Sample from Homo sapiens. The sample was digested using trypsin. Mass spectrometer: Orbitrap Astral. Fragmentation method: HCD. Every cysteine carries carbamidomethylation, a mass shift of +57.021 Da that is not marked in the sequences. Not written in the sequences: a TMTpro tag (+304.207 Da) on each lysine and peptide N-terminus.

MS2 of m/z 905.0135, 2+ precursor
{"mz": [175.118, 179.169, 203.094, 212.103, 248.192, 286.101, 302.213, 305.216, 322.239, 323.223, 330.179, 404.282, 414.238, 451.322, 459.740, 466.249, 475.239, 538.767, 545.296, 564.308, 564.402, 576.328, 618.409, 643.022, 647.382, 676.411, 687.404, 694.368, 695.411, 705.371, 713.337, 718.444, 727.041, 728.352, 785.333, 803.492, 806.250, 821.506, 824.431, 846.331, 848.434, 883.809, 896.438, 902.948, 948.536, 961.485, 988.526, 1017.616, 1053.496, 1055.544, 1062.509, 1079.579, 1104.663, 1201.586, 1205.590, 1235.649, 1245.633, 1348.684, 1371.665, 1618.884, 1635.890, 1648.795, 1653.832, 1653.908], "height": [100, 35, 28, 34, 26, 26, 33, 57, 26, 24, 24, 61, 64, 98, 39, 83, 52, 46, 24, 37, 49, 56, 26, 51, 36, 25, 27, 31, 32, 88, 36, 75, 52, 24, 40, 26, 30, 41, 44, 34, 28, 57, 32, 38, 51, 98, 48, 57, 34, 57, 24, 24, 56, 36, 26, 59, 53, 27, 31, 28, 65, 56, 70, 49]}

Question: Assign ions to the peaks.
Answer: 451.322 y1, 705.371 b4, 404.282 b1, 1017.616 y6, 305.216 cleaved tag, 576.328 b3, 1104.663 y7, 1245.633 b9, 564.402 y2, 988.526 b7, 821.506 y4, 694.368 y10-H2O++, 803.492 y4-H2O, 676.411 y3-NH3

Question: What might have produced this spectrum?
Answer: VGN(+0.98)ESPVQELK
Match probability: 95%

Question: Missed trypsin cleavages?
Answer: Missed sites: 0.

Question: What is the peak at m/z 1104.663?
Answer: The peak at m/z 1104.663 is assigned to y7, which represents the last 7 residues (SPVQELK), charge 1+.

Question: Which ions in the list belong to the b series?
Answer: b1, b3, b4, b7 and b9.